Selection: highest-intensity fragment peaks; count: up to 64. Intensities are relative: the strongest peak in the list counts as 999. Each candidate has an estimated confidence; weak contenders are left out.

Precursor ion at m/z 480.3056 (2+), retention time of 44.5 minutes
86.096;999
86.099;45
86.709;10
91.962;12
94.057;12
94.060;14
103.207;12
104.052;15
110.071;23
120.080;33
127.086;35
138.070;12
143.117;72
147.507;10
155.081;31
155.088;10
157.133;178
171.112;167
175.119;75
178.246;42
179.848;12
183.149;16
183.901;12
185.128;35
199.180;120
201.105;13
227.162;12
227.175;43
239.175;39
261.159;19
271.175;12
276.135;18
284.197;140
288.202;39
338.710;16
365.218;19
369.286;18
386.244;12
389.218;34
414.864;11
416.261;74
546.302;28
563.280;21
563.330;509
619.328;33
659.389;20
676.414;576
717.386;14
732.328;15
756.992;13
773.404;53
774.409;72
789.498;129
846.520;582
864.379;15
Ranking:
  IGIIFQIR: 99%
Mods: none
Molecular formula: C46H78N12O10
Precursor mass error: +0.3 ppm
Matched intensity: 81%
Bond coverage: 7 of 7
Residues whose order the peaks leave open: none
Peaks accounted for:
ion	m/z
imm. L/I	86.096
imm. F	120.080
a2	143.117
b2	171.112
y1	175.119
II-CO internal	199.180
II internal	227.175
IF internal	261.159
y2-NH3	271.175
FQ internal	276.135
b3	284.197
y2	288.202
y5++	338.710
IFQ internal	389.218
y3	416.261
y4-NH3	546.302
y4	563.330
y5-NH3	659.389
y5	676.414
y6	789.498
y7	846.520

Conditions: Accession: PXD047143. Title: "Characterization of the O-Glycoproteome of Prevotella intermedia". The sample under study is from Prevotella intermedia ATCC 25611 = DSM 20706. The sample: strain: ATCC 25611. The digestion used trypsin. Instrument: Orbitrap Fusion Lumos (fragmentation by HCD).